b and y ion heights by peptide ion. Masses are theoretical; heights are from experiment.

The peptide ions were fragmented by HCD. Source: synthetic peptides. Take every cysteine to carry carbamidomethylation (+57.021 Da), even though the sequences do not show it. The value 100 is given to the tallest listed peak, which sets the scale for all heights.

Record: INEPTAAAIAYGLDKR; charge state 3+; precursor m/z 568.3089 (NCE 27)
productMz:175.119 | intensity:2 | ann:y1
productMz:228.134 | intensity:34 | ann:b2
productMz:303.214 | intensity:15 | ann:y2
productMz:357.177 | intensity:16 | ann:b3
productMz:376.208 | intensity:2 | ann:y6²⁺
productMz:411.727 | intensity:3 | ann:y7²⁺
productMz:418.241 | intensity:1 | ann:y3
productMz:468.269 | intensity:2 | ann:y8²⁺
productMz:503.788 | intensity:3 | ann:y9²⁺
productMz:539.306 | intensity:6 | ann:y10²⁺
productMz:574.825 | intensity:7 | ann:y11²⁺
productMz:588.346 | intensity:9 | ann:y5
productMz:625.349 | intensity:14 | ann:y12²⁺
productMz:673.875 | intensity:100 | ann:y13²⁺
productMz:738.396 | intensity:30 | ann:y14²⁺
productMz:751.410 | intensity:10 | ann:y6
productMz:768.389 | intensity:3 | ann:b8
productMz:795.418 | intensity:28 | ann:y15²⁺
productMz:822.447 | intensity:15 | ann:y7
productMz:935.531 | intensity:7 | ann:y8
productMz:1006.568 | intensity:6 | ann:y9
productMz:1077.605 | intensity:4 | ann:y10
productMz:1148.642 | intensity:2 | ann:y11

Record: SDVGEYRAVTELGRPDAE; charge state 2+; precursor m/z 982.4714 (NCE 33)
productMz:148.060 | intensity:1 | ann:y1
productMz:203.066 | intensity:4 | ann:b2
productMz:219.098 | intensity:2 | ann:y2
productMz:302.135 | intensity:4 | ann:b3
productMz:359.156 | intensity:3 | ann:b4
productMz:431.177 | intensity:16 | ann:y4
productMz:488.199 | intensity:3 | ann:b5
productMz:587.278 | intensity:2 | ann:y5
productMz:644.300 | intensity:4 | ann:y6
productMz:657.344 | intensity:2 | ann:y12²⁺
productMz:738.876 | intensity:26 | ann:y13²⁺
productMz:757.384 | intensity:11 | ann:y7
productMz:767.386 | intensity:17 | ann:b14²⁺
productMz:807.363 | intensity:4 | ann:b7
productMz:831.908 | intensity:2 | ann:y15²⁺
productMz:873.426 | intensity:60 | ann:b16²⁺
productMz:878.400 | intensity:1 | ann:b8
productMz:881.442 | intensity:100 | ann:y16²⁺
productMz:886.427 | intensity:4 | ann:y8
productMz:908.945 | intensity:4 | ann:b17²⁺
productMz:977.469 | intensity:3 | ann:b9
productMz:987.474 | intensity:9 | ann:y9
productMz:1078.516 | intensity:2 | ann:b10
productMz:1086.543 | intensity:5 | ann:y10
productMz:1157.580 | intensity:9 | ann:y11
productMz:1207.559 | intensity:7 | ann:b11
productMz:1320.643 | intensity:2 | ann:b12
productMz:1377.664 | intensity:2 | ann:b13

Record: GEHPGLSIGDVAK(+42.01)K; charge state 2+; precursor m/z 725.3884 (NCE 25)
productMz:147.113 | intensity:7 | ann:y1
productMz:317.218 | intensity:9 | ann:y2
productMz:324.130 | intensity:66 | ann:b3
productMz:388.255 | intensity:5 | ann:y3
productMz:478.204 | intensity:3 | ann:b5
productMz:487.324 | intensity:12 | ann:y4
productMz:563.827 | intensity:25 | ann:y11²⁺
productMz:567.283 | intensity:1 | ann:b12²⁺
productMz:591.289 | intensity:10 | ann:b6
productMz:632.356 | intensity:48 | ann:y12²⁺
productMz:652.336 | intensity:5 | ann:b13²⁺
productMz:659.372 | intensity:8 | ann:y6
productMz:678.321 | intensity:5 | ann:b7
productMz:772.456 | intensity:6 | ann:y7
productMz:791.405 | intensity:7 | ann:b8
productMz:859.488 | intensity:12 | ann:y8
productMz:963.453 | intensity:12 | ann:b10
productMz:972.572 | intensity:3 | ann:y9
productMz:1029.594 | intensity:9 | ann:y10
productMz:1062.521 | intensity:6 | ann:b11
productMz:1126.647 | intensity:100 | ann:y11
productMz:1133.559 | intensity:9 | ann:b12
productMz:1303.664 | intensity:11 | ann:b13

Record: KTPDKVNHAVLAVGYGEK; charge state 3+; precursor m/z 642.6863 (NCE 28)
productMz:147.113 | intensity:12 | ann:y1
productMz:230.150 | intensity:17 | ann:b2
productMz:333.177 | intensity:5 | ann:y3
productMz:496.270 | intensity:14 | ann:b9²⁺
productMz:545.804 | intensity:12 | ann:b10²⁺
productMz:553.262 | intensity:10 | ann:y5
productMz:572.311 | intensity:5 | ann:y11²⁺
productMz:602.346 | intensity:12 | ann:b11²⁺
productMz:637.864 | intensity:5 | ann:b12²⁺
productMz:652.330 | intensity:10 | ann:y6
productMz:723.367 | intensity:19 | ann:y7
productMz:742.915 | intensity:10 | ann:y14²⁺
productMz:800.428 | intensity:5 | ann:y15²⁺
productMz:836.451 | intensity:21 | ann:y8
productMz:848.954 | intensity:100 | ann:y16²⁺
productMz:890.473 | intensity:7 | ann:b17²⁺
productMz:899.478 | intensity:31 | ann:y17²⁺
productMz:935.520 | intensity:24 | ann:y9
productMz:1006.557 | intensity:10 | ann:y10

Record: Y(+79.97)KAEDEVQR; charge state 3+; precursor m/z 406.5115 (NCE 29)
productMz:175.119 | intensity:35 | ann:y1
productMz:303.178 | intensity:100 | ann:y2
productMz:372.132 | intensity:26 | ann:b2
productMz:402.246 | intensity:68 | ann:y3
productMz:443.169 | intensity:24 | ann:b3
productMz:531.289 | intensity:19 | ann:y4
productMz:572.212 | intensity:16 | ann:b4
productMz:687.239 | intensity:45 | ann:b5
productMz:816.281 | intensity:19 | ann:b6

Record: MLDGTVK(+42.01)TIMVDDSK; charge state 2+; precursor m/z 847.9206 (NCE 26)
productMz:147.113 | intensity:5 | ann:y1
productMz:234.145 | intensity:18 | ann:y2
productMz:245.132 | intensity:22 | ann:b2
productMz:349.172 | intensity:10 | ann:y3
productMz:360.159 | intensity:19 | ann:b3
productMz:417.180 | intensity:4 | ann:b4
productMz:464.199 | intensity:40 | ann:y4
productMz:518.228 | intensity:13 | ann:b5
productMz:539.776 | intensity:1 | ann:y9²⁺
productMz:563.267 | intensity:23 | ann:y5
productMz:589.310 | intensity:11 | ann:y10²⁺
productMz:617.296 | intensity:8 | ann:b6
productMz:639.834 | intensity:2 | ann:y11²⁺
productMz:694.308 | intensity:53 | ann:y6
productMz:725.858 | intensity:6 | ann:y13²⁺
productMz:782.400 | intensity:8 | ann:y14²⁺
productMz:787.402 | intensity:13 | ann:b7
productMz:807.392 | intensity:32 | ann:y7
productMz:888.450 | intensity:6 | ann:b8
productMz:908.439 | intensity:81 | ann:y8
productMz:1001.534 | intensity:5 | ann:b9
productMz:1078.545 | intensity:100 | ann:y9
productMz:1132.574 | intensity:3 | ann:b10
productMz:1177.613 | intensity:54 | ann:y10
productMz:1278.661 | intensity:13 | ann:y11
productMz:1335.682 | intensity:24 | ann:y12
productMz:1450.709 | intensity:42 | ann:y13
productMz:1563.793 | intensity:1 | ann:y14

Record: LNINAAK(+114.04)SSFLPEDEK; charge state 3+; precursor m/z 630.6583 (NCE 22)
productMz:228.134 | intensity:43 | ann:b2
productMz:276.155 | intensity:8 | ann:y2
productMz:309.142 | intensity:9 | ann:y5²⁺
productMz:341.218 | intensity:10 | ann:b3
productMz:365.685 | intensity:5 | ann:y6²⁺
productMz:391.182 | intensity:2 | ann:y3
productMz:420.240 | intensity:3 | ann:b7²⁺
productMz:439.219 | intensity:3 | ann:y7²⁺
productMz:455.261 | intensity:6 | ann:b4
productMz:463.756 | intensity:1 | ann:b8²⁺
productMz:482.735 | intensity:2 | ann:y8²⁺
productMz:507.272 | intensity:2 | ann:b9²⁺
productMz:520.225 | intensity:1 | ann:y4
productMz:526.298 | intensity:8 | ann:b5
productMz:580.807 | intensity:6 | ann:b10²⁺
productMz:597.336 | intensity:13 | ann:b6
productMz:617.278 | intensity:100 | ann:y5
productMz:637.349 | intensity:10 | ann:b11²⁺
productMz:647.320 | intensity:12 | ann:y10²⁺
productMz:682.838 | intensity:12 | ann:y11²⁺
productMz:718.357 | intensity:13 | ann:y12²⁺
productMz:730.362 | intensity:27 | ann:y6
productMz:775.378 | intensity:41 | ann:y13²⁺
productMz:807.910 | intensity:1 | ann:b14²⁺
productMz:831.920 | intensity:57 | ann:y14²⁺
productMz:839.473 | intensity:4 | ann:b7
productMz:877.430 | intensity:24 | ann:y7
productMz:888.942 | intensity:21 | ann:y15²⁺
productMz:926.505 | intensity:2 | ann:b8
productMz:964.462 | intensity:12 | ann:y8
productMz:1013.537 | intensity:2 | ann:b9
productMz:1051.494 | intensity:16 | ann:y9
productMz:1160.606 | intensity:6 | ann:b10
productMz:1273.690 | intensity:4 | ann:b11
productMz:1293.632 | intensity:1 | ann:y10
productMz:1364.669 | intensity:1 | ann:y11

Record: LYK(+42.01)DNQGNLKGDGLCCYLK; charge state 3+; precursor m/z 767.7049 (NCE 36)
productMz:147.113 | intensity:54 | ann:y1
productMz:260.197 | intensity:40 | ann:y2
productMz:277.155 | intensity:27 | ann:b2
productMz:423.260 | intensity:25 | ann:y3
productMz:447.260 | intensity:25 | ann:b3
productMz:583.291 | intensity:34 | ann:y4
productMz:743.321 | intensity:45 | ann:y5
productMz:749.363 | intensity:6 | ann:y13²⁺
productMz:856.406 | intensity:6 | ann:y6
productMz:870.414 | intensity:15 | ann:y15²⁺
productMz:913.427 | intensity:56 | ann:y7
productMz:927.927 | intensity:18 | ann:y16²⁺
productMz:1012.980 | intensity:19 | ann:y17²⁺
productMz:1028.454 | intensity:17 | ann:y8
productMz:1085.475 | intensity:100 | ann:y9
productMz:1213.570 | intensity:51 | ann:y10
productMz:1326.654 | intensity:9 | ann:y11

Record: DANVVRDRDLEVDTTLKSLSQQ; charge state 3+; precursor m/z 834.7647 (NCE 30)
productMz:147.076 | intensity:79 | ann:y1
productMz:275.135 | intensity:21 | ann:y2
productMz:362.167 | intensity:26 | ann:y3
productMz:521.257 | intensity:11 | ann:b9²⁺
productMz:562.283 | intensity:11 | ann:y5
productMz:642.321 | intensity:16 | ann:b11²⁺
productMz:690.378 | intensity:11 | ann:y6
productMz:691.855 | intensity:11 | ann:b12²⁺
productMz:749.368 | intensity:100 | ann:b13²⁺
productMz:770.379 | intensity:5 | ann:b7
productMz:799.892 | intensity:11 | ann:b14²⁺
productMz:803.462 | intensity:5 | ann:y7
productMz:850.416 | intensity:37 | ann:b15²⁺
productMz:906.958 | intensity:100 | ann:b16²⁺
productMz:971.005 | intensity:53 | ann:b17²⁺
productMz:1014.521 | intensity:21 | ann:b18²⁺
productMz:1071.063 | intensity:37 | ann:b19²⁺
productMz:1101.590 | intensity:5 | ann:y19²⁺
productMz:1114.579 | intensity:16 | ann:b20²⁺
productMz:1178.609 | intensity:16 | ann:b21²⁺